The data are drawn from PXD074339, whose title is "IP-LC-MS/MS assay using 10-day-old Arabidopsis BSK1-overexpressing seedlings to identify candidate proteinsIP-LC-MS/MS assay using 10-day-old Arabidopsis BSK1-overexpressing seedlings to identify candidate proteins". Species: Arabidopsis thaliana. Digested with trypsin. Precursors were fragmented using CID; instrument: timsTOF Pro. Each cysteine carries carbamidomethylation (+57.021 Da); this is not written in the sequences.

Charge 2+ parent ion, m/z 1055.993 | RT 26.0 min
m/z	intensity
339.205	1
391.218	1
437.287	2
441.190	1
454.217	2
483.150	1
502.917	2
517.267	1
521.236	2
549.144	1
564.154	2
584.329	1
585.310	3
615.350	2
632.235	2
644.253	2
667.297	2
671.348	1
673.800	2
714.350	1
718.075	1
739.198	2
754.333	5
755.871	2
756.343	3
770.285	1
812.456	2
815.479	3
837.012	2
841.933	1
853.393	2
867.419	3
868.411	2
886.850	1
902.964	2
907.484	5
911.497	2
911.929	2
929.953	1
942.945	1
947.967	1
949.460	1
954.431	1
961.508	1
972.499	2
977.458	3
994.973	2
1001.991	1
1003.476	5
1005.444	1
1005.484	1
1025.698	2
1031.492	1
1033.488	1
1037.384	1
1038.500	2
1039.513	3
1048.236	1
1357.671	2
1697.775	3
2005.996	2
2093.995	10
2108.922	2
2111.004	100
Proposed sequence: INKVCPVCSAEVSTSTSGQS
Reliability: 90%
Chemical formula: C84H143N25O34S2
Explained intensity: 55%
Cleavages seen: 5 of 19
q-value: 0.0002
Residues whose order the peaks leave open: I1-E11, T14-T16, S17-Q19
Fragment assignments:
b3-NH3	339.205
b4-H2O	437.287
y7	667.297
b13-NH3^2+	714.350
y8	754.333
y9	853.393
b16^2+	867.419
b19-NH3^2+	994.973
b19^2+	1003.476
b12	1357.671
parent	2111.004